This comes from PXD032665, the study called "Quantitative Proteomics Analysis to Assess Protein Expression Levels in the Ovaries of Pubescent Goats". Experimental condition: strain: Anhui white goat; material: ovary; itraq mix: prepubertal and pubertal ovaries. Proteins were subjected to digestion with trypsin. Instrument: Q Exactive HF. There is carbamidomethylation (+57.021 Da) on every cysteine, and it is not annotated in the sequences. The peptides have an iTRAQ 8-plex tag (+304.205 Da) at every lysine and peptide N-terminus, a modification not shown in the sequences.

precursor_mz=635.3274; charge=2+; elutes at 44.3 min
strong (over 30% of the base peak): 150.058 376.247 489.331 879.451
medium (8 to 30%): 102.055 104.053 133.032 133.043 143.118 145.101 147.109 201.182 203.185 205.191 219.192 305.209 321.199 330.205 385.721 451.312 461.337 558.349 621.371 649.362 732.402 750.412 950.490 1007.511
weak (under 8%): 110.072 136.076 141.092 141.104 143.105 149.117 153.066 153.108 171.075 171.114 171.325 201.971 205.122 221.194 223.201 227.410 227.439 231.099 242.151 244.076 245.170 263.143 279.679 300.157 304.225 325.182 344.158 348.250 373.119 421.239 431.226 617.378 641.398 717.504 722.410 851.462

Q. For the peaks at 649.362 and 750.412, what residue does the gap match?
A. The spacing of 101.050 matches threonine (T), whose residue mass is 101.048.

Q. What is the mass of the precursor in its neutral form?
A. 1268.640 Da, which is the difference m/z − 1.00728 multiplied by 2.

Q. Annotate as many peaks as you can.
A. [(150.058, "y1"), (263.143, "y2"), (376.247, "b1"), (489.331, "b2"), (649.362, "b3"), (750.412, "b4"), (879.451, "b5"), (950.490, "b6"), (1007.511, "b7"), (732.402, "b4-H2O"), (348.250, "a1"), (461.337, "a2"), (621.371, "a3"), (851.462, "a5"), (143.118, "internal GL-CO"), (171.114, "internal GL"), (231.099, "internal TE"), (242.151, "internal AGL"), (102.055, "imm. E"), (104.053, "imm. M"), (133.043, "imm. C(cam)"), (305.209, "whole tag")]

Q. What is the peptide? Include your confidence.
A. AICTEAGLM
Probability correct: 0.99